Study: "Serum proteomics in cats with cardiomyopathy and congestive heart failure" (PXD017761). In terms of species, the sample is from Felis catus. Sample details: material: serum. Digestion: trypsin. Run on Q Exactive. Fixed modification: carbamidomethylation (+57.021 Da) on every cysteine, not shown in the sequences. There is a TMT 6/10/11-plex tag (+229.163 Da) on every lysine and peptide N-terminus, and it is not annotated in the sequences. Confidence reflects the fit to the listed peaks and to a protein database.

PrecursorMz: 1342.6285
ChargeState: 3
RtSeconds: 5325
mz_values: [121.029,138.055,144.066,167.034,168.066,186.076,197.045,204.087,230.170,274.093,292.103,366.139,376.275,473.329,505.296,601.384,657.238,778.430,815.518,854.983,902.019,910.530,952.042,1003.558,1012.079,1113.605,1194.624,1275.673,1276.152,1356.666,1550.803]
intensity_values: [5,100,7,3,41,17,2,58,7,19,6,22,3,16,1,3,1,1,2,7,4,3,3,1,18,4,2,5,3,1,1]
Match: FQSSVN(+2204.77)LTIQPK as its M+1 isotope (0.90)
PTMs: an N-glycan of composition HexNAc4Hex5NeuAc2 on N6
Theoretical neutral mass: 4023.8334 Da
Intensity explained: 91%
Backbone bonds with an ion: 6 of 11
Peak identities:
mz,ion
138.06,HexNAc fragment
144.07,HexNAc fragment
168.07,HexNAc-2H2O
186.08,HexNAc-H2O
204.09,HexNAc
230.17,whole tag
274.09,NeuAc-H2O
292.10,NeuAc
366.14,HexHexNAc
376.28,y1+
473.33,y2+
505.30,b2+
601.38,y3+
657.24,HexHexNAcNeuAc
778.43,b5+
815.52,y5+
910.53,Y0++
1012.08,Y1++
1113.61,Y2++
1275.67,Y4++